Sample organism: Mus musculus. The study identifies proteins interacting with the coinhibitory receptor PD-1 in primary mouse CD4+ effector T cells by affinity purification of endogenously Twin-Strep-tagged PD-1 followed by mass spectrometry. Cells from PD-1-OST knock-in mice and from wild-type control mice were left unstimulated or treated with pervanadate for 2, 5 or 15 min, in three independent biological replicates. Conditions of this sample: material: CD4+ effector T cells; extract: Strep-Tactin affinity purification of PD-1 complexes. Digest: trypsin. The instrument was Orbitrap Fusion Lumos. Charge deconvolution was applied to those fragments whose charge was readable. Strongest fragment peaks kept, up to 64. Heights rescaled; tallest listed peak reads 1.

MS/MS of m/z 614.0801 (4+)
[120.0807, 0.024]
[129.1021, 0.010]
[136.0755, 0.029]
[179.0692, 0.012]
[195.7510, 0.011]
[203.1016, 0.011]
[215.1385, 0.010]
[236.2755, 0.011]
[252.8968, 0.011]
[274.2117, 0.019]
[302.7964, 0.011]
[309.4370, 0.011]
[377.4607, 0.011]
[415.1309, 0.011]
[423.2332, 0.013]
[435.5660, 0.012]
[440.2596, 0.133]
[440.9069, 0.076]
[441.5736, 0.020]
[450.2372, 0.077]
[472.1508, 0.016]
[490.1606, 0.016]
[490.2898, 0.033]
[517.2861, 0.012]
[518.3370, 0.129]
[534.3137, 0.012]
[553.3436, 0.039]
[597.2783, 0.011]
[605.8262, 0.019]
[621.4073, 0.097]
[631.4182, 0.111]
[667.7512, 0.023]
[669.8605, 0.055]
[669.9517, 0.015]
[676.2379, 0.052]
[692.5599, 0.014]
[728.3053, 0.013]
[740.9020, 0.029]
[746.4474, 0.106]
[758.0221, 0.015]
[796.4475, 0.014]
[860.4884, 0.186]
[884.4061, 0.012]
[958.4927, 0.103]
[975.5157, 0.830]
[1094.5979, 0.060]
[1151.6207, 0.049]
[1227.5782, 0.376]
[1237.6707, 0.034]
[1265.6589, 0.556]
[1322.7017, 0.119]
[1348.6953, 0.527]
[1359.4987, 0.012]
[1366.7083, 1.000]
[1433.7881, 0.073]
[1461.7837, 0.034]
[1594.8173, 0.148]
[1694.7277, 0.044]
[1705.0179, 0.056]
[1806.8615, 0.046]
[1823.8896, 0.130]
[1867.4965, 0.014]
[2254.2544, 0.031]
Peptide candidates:
1) TLAAFLC(+57.02)LGGLAC(+57.02)LIVM(+15.99)FLPEK - 60%
2) something else - 40%
Observed mass: 2452.291 Da
Ion assignments:
- 120.0807: Imm-F
- 129.1021: y1-18
- 215.1385: b2
- 975.5157: y17^2
- 1265.6589: y10